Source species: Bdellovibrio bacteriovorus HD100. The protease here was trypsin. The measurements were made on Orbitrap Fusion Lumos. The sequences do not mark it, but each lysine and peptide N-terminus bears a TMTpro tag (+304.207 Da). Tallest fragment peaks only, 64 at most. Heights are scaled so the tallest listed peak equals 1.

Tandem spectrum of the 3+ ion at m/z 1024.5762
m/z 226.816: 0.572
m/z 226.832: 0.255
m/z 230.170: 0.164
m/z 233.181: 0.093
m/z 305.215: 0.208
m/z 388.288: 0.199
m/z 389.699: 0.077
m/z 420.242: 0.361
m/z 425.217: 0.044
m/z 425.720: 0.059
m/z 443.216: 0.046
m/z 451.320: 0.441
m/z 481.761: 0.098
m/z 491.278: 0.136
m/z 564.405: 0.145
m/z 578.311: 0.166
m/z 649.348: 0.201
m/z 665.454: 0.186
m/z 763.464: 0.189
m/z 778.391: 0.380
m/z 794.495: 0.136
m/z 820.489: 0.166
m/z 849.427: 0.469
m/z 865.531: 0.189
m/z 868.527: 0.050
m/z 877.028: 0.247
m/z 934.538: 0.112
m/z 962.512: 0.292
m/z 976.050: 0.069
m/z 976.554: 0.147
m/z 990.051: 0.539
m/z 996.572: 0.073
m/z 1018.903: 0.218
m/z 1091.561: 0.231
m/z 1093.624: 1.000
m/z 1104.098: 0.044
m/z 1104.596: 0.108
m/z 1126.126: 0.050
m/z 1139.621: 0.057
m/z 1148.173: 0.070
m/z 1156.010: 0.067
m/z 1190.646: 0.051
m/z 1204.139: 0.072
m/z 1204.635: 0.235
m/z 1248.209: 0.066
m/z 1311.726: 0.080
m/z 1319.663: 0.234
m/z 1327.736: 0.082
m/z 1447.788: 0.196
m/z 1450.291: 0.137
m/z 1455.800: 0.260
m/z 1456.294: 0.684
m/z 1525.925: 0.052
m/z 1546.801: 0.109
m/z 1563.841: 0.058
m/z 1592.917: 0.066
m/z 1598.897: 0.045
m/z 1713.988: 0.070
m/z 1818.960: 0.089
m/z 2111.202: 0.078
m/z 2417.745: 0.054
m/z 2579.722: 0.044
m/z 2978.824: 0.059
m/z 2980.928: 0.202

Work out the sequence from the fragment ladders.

Charge 3+ and m/z 1024.5762 put the neutral mass of the precursor at 3070.707 Da.

The y series is read from the C-terminus and starts from water plus a proton (19.018):
y1 451.320: +432.302 = K(+304.21)
y2 564.405: +113.085 = L/I
y3 665.454: +101.049 = T
y4 794.495: +129.041 = E
y5 865.531: +71.036 = A
y6 996.572: +131.041 = M
y7 1093.624: +97.052 = P
y8 1525.925: +432.301 = K(+304.21)
From the last y ion to the whole peptide (MH+): 1545.79 = a gap (residues unknown)

b series from the N-terminal end, starting value H+ (1.007):
b1 420.242: +419.235 = D with the terminal +304.21
b2 491.278: +71.036 = A
b3 578.311: +87.033 = S
b4 649.348: +71.037 = A
b5 778.391: +129.043 = E
b6 849.427: +71.036 = A
b7 962.512: +113.085 = L/I
b8 1091.561: +129.049 = E
b9 1204.635: +113.074 = L/I
b10 1319.663: +115.028 = D
b12 1546.801: +227.138 = possibly A + R, or L/I + N, or Q + V (order not shown)

So far the sequence reads DASAEALELD[227.138 Da]KPMAETLK, with masses in place of the unread parts. Any L could be I.

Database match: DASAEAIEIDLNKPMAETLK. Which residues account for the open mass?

LN weighs 227.127, for the gap of 227.138.
Calculated mass 3070.704 Da; observed 3070.707 Da.

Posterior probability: 99%
What each peak is:
intact tag 305.215
b1 420.242
int(EAIE) 443.216
y1 451.320
b2 491.278
y2 564.405
b3 578.311
b4 649.348
y3 665.454
y8 2+ 763.464
b5 778.391
y4 794.495
y9 2+ 820.489
b6 849.427
y5 865.531
y10 2+ 877.028
y11 2+ 934.538
b7 962.512
b13 2+ 990.051
y6 996.572
precursor-NH3 3+ 1018.903
b8 1091.561
y7 1093.624
b15 2+ 1104.098
b15 2+ iso1 1104.596
b16 2+ 1139.621
b17 2+ 1204.139
b9 1204.635
b10 1319.663
y8 1525.925
b12 1546.801